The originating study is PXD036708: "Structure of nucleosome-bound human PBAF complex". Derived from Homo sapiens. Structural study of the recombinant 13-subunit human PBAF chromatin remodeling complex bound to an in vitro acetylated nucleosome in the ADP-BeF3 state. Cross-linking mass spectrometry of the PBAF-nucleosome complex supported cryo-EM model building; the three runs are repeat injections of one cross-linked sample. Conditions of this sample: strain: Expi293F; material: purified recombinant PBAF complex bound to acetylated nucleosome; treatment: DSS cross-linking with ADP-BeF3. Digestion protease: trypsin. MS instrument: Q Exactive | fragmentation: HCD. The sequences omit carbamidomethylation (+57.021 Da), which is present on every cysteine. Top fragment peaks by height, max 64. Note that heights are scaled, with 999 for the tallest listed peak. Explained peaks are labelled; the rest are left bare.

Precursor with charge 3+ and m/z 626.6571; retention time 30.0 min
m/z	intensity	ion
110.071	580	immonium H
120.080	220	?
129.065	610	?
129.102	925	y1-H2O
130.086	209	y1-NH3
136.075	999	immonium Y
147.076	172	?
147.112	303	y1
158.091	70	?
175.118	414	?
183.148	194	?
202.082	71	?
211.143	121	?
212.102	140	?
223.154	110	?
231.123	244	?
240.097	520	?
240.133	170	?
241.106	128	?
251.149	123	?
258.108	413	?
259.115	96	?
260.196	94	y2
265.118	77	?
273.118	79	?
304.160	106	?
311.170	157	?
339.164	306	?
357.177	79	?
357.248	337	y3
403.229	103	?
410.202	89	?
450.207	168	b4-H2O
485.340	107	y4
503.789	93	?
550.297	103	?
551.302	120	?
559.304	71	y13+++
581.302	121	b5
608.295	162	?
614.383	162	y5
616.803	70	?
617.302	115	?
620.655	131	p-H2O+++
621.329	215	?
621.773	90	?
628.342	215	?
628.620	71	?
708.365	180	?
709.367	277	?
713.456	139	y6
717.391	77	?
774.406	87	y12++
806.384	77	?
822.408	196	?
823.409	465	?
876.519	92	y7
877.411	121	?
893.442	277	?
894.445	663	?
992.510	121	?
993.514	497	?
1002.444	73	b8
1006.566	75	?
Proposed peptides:
  SDKHLYEEYVEKPLK [near certain]
Mass error: -4.0 ppm; Share of listed intensity explained: 34%; Protein's organism: Homo sapiens; Observed mass: 1876.949 Da
Apparently also in the isolation window: EQVANSAFVER (2+, m/z 625.31): y1 (175.118), b2 (258.108), y2 (304.160), b3 (357.177), y3 (403.229), y4 (550.297), y5 (621.329), y6 (708.365), y7 (822.408), y8 (893.442), y9 (992.510)